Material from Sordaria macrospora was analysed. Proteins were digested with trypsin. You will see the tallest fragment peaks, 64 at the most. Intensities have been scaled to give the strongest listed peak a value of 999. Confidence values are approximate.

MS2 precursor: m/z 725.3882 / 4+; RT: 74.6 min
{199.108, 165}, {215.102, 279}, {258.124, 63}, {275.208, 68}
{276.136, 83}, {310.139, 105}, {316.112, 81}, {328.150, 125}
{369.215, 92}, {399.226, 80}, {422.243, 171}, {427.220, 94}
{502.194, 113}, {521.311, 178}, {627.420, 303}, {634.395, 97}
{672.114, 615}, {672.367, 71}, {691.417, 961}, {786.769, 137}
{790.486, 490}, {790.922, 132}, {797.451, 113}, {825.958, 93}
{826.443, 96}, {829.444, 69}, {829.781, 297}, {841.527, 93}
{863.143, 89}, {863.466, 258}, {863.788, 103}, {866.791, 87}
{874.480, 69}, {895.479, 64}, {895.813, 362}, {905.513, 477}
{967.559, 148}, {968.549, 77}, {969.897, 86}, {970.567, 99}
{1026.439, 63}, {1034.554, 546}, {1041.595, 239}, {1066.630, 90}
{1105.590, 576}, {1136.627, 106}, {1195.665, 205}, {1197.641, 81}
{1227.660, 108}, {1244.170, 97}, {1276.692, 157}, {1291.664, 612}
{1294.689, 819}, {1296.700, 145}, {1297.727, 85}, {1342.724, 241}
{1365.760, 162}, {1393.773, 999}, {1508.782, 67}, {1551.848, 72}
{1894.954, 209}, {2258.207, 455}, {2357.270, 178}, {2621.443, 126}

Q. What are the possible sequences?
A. VDPTEVTIRPLETGVWAEDVGLVM[Oxidation]KK
Confidence: secure, 99%

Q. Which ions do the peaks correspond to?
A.
275.21 → y2
422.24 → y3
521.31 → y4
634.40 → y5
691.42 → y6
790.49 → y7
905.51 → y8
1034.55 → y9
1105.59 → y10
1291.66 → y11
2258.21 → y20
2357.27 → y21
829.44 → y22^3
1342.72 → y24^2
895.48 → y24^3
215.10 → b2
1508.78 → b14
627.42 → y6-CH4SO
1041.60 → y10-CH4SO
199.11 → int(PT)
258.12 → int(WA)
276.14 → int(M[Oxidation]K)
310.14 → int(PTE-H2O)
316.11 → int(AED)
328.15 → int(PTE)
427.22 → int(PTEV)
502.19 → int(WAED)

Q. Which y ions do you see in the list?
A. y2, y3, y4, y5, y6, y7, y8, y9, y10, y11, y20, y21, y22 and y24.

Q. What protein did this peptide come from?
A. Histidine kinase group protein (SMACR_02891, A0A8S8ZH53), residues 803 to 828.

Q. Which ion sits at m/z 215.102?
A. Peak m/z 215.102 -> b2: the first 2 residues (VD), charge 1+.

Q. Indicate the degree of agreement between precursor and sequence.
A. m/z (calc) = 725.3875; error = +1.0 ppm.